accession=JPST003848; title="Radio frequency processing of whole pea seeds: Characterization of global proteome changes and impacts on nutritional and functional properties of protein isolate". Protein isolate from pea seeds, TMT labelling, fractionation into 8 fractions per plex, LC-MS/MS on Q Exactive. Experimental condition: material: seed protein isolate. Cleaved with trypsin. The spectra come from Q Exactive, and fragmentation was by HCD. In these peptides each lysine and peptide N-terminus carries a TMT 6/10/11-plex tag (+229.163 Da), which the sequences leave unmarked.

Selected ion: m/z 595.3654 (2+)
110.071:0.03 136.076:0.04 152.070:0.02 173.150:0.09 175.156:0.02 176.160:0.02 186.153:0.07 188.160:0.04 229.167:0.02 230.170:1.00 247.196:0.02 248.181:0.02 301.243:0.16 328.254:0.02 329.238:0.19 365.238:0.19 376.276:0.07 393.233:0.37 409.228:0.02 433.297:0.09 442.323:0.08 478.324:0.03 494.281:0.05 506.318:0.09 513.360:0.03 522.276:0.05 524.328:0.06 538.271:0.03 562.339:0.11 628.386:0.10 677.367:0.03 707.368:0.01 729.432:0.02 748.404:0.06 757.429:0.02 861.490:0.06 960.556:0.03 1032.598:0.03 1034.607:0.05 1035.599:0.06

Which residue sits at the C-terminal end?
The residue is lysine (K).

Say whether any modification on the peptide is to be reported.
No, none.

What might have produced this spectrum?
* VLADEGK (confidence 0.99)

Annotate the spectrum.
376.276  y1
433.297  y2
562.339  y3
677.367  y4
748.404  y5
861.490  y6
329.238  b1
442.323  b2
513.360  b3
628.386  b4
757.429  b5
301.243  a1
729.432  a5
230.170  whole tag